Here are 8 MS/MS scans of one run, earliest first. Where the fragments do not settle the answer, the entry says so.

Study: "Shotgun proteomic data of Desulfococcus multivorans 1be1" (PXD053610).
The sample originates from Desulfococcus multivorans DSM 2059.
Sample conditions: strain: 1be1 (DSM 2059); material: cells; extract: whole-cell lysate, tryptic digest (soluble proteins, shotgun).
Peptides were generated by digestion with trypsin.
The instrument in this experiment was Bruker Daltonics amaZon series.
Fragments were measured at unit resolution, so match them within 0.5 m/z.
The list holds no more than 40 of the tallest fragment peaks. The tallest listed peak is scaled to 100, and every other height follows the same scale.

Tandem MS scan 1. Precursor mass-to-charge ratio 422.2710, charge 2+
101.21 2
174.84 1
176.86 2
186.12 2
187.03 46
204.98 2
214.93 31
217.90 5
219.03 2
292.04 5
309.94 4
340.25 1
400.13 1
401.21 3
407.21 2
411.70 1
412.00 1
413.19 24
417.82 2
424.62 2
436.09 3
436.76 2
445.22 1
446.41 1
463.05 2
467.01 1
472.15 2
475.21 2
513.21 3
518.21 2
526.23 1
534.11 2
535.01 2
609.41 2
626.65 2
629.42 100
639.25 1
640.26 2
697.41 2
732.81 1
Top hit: no peptide assigned

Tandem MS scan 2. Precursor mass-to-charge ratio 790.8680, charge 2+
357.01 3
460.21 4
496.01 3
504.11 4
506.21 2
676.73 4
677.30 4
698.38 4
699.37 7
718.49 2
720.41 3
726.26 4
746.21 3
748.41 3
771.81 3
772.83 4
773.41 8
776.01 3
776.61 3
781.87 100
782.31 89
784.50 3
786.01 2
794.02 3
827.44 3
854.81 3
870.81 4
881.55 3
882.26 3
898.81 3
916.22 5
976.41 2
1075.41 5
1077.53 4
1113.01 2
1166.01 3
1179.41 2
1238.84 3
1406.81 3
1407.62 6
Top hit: EVNYTFEGHTVER
How sure: 90%
Error: -3.3 ppm
Matched peaks: 504.11: y4, 506.21: b4, 698.38: y6, 781.87: precursor-18^2+, 827.44: y7, 1075.41: y9, 1077.53: b9, 1406.81: b12

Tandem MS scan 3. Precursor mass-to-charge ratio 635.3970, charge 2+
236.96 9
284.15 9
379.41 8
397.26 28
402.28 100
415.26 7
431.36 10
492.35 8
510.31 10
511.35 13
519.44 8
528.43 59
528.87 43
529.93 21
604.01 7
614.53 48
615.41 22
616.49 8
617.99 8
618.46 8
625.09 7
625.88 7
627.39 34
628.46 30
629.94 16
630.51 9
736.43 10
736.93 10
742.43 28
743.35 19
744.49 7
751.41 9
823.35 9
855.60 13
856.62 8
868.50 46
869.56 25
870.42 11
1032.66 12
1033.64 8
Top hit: TLSIIKPDGVAR
How sure: 85%
Error: +26.9 ppm
Matched peaks: 284.15: b3-18, 397.26: b4-18, 402.28: y4, 415.26: b4, 510.31: b5-18, 511.35: b5-17, 519.44: y10-18^2+, 528.43: b5, 614.53: y6, 615.41: y6 iso1, 736.43: b7-17, 742.43: y7, 855.60: y8, 856.62: y8 iso1, 868.50: b8, 869.56: b8 iso1

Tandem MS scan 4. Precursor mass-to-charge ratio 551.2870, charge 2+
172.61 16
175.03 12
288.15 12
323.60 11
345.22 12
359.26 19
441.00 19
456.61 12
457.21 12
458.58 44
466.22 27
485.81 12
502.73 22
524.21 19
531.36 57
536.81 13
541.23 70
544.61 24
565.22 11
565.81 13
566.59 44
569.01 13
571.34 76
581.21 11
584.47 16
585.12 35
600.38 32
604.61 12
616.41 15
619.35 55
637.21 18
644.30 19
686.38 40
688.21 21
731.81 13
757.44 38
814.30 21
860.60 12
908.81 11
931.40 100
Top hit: AVADTLDAGIR
How sure: 95%
Error: -21.0 ppm
Matched peaks: 175.03: y1, 288.15: y2, 345.22: y3, 466.22: y9^2+, 531.36: y5, 571.34: b6, 644.30: y6, 686.38: b7, 757.44: b8, 814.30: b9, 860.60: y8, 931.40: y9

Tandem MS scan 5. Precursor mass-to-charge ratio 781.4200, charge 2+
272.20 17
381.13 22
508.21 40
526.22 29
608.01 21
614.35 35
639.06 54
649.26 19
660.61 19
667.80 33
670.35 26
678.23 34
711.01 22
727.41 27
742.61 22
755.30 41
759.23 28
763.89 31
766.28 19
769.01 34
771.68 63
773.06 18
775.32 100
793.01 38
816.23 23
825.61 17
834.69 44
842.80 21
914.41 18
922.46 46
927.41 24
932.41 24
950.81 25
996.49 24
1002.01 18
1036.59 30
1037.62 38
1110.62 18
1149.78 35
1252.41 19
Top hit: EVAILNDQLNASFK
How sure: 98%
Error: +6.8 ppm
Matched peaks: 272.20: a3, 381.13: y3, 508.21: b5-18, 526.22: b5, 667.80: y12^2+, 727.41: a7, 755.30: b7, 922.46: y8, 996.49: b9, 1036.59: y9, 1110.62: b10, 1149.78: y10

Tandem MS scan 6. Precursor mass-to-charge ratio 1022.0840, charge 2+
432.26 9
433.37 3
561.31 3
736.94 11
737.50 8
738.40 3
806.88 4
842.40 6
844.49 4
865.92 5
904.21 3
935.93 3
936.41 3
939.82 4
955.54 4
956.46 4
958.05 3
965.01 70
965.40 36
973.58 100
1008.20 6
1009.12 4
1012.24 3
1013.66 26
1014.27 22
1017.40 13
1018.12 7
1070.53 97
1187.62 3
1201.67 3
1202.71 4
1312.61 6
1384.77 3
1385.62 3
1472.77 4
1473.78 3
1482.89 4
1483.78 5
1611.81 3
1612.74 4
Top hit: no confident match

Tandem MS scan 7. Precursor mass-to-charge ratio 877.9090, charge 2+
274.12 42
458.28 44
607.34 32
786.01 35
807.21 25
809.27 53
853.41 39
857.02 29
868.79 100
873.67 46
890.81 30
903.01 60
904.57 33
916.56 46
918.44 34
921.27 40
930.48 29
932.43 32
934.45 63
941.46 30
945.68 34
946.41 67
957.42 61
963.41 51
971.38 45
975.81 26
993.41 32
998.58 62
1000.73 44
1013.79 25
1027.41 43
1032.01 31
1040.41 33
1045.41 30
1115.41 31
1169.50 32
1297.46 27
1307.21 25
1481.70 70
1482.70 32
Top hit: ALAEFMFDDEQAIVR
How sure: 60%
Matched peaks: 274.12: y2, 458.28: y4, 786.01: y13^2+, 868.79: precursor-18^2+, 1040.41: b9, 1169.50: b10, 1297.46: b11, 1481.70: b13, 1482.70: b13 iso1

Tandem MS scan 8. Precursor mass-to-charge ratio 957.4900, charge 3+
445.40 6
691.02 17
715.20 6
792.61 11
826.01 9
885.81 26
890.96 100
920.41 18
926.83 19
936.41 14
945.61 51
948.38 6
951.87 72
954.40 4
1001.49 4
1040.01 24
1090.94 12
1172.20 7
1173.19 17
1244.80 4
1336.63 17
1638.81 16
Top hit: LSPTEYTQVSDAIPEATSLLDAAPKPR
How sure: 60%
Matched peaks: 691.02: b6, 792.61: b7, 890.96: y25^3+, 920.41: b8, 926.83: y18^2+, 945.61: b18^2+, 951.87: precursor-18^3+, 1001.49: b9-18, 1040.01: y20^2+, 1090.94: y21^2+, 1172.20: y22^2+